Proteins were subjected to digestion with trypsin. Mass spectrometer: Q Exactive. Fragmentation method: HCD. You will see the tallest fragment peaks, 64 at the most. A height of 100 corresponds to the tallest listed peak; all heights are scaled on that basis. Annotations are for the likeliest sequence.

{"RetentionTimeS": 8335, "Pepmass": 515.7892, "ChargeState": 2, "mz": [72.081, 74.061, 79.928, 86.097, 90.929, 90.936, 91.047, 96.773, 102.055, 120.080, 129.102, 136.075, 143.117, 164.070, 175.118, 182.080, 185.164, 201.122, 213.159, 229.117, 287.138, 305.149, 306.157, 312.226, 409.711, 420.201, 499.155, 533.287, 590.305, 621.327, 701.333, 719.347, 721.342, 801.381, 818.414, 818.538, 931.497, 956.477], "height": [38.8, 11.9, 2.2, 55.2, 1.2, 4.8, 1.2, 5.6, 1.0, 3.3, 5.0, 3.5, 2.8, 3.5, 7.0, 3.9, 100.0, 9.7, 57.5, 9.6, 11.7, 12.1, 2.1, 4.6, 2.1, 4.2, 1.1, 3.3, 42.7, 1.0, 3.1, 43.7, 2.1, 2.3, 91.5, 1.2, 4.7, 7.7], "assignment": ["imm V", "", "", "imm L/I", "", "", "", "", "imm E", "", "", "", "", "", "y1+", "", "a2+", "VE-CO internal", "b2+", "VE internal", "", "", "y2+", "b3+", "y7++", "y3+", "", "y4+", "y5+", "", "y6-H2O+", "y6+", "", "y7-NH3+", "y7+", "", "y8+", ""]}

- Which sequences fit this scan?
  VIVEGLNMR
How sure: 99%

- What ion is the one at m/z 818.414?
  The peak at m/z 818.414 is y7+: the last 7 residues (VEGLNMR), charge 1+.

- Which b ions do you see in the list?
  b2 and b3.